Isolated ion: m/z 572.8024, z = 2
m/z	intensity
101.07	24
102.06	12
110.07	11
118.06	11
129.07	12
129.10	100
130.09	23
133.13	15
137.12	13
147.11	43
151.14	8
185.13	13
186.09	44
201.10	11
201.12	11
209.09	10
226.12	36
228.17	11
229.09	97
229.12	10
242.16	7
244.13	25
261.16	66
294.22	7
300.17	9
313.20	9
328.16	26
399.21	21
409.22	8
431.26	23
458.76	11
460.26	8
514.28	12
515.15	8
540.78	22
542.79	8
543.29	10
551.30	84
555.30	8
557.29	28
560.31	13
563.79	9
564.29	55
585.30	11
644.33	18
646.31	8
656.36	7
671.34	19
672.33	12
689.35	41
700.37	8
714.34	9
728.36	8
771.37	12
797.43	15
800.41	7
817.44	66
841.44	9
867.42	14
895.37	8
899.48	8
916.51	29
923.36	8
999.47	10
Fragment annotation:
y1 +K: 147.11
y2 +N: 261.16
y4 +GI: 431.26
y5 +E: 560.31
y6 +E: 689.35
y7 +K: 817.44
y7++: 409.22
y8 +V: 916.51
y8++: 458.76
b2 +(carb)-GQ: 229.09
b3 +V: 328.16
b5 +KE: 585.30
b6 +E: 714.34
b7 +G: 771.37
y1-H2O: 129.10
y1-NH3: 130.09
y2-NH3: 244.13
y6-H2O: 671.34
y6-NH3: 672.33
y7-NH3: 800.41
y8-NH3: 899.48
y9-NH3++: 514.28
b8-NH3: 867.42
a2: 201.10
a3: 300.17
p-H2O++: 563.79
p-NH3++: 564.29
int VK: 228.17
Q immonium: 101.07
E immonium: 102.06
Peptide call: (carb)-GQVKEEGINK
Posterior probability: 0.99
Mods: carbamylation on the N-terminus; Molecular formula: C47H81N15O18; Monoisotopic mass: 1143.5884 Da; Precursor error: +1.6 ppm; Species: Homo sapiens; Precursor neutral mass: 1143.590 Da; Order not fixed by the main ion series: G1-Q2

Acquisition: Organism: Homo sapiens. The sample: extract: whole proteome; method: triplex SILAC (light/medium/heavy), basic reversed-phase fractionation, Q Exactive; silac mix: light lenalidomide 1 uM, medium lenalidomide 10 uM, heavy DMSO; fraction: 04. Digested with trypsin. Frag. method: HCD.